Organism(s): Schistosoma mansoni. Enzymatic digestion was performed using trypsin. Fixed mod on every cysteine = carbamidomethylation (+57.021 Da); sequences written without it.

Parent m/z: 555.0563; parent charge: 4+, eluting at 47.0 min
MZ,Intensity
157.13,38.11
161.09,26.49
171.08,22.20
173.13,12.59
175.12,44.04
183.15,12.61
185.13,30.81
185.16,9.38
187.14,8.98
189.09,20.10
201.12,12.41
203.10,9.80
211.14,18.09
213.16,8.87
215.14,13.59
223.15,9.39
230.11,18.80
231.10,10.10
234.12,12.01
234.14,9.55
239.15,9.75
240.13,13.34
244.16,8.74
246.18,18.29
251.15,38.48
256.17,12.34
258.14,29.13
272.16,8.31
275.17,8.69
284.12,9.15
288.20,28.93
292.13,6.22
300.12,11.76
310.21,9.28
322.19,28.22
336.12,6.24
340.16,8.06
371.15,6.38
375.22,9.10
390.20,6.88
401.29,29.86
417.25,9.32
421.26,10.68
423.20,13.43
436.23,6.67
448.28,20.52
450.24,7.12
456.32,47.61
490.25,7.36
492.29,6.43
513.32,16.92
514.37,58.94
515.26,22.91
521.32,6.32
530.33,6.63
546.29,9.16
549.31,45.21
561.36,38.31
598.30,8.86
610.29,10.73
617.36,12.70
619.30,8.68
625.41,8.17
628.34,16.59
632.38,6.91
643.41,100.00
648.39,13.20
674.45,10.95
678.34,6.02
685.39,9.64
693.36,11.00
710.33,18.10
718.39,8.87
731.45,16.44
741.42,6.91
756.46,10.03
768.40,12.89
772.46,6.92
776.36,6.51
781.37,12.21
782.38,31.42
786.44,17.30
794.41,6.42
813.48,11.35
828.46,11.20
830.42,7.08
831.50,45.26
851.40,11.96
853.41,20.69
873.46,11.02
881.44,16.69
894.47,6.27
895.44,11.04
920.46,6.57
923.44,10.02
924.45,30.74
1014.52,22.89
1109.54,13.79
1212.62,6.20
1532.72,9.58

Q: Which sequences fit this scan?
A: LHAVAGVTQKPNQSTNDPIVK, 0.99

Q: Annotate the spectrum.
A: 246.18: y2; 456.32: y4; 685.39: y6; 786.44: y7; 873.46: y8; 1212.62: y11; 251.15: b2; 322.19: b3; 421.26: b4; 492.29: b5; 549.31: b6; 648.39: b7; 375.22: b8(2+); 881.44: b17(2+); 598.30: y11-17(2+); 223.15: a2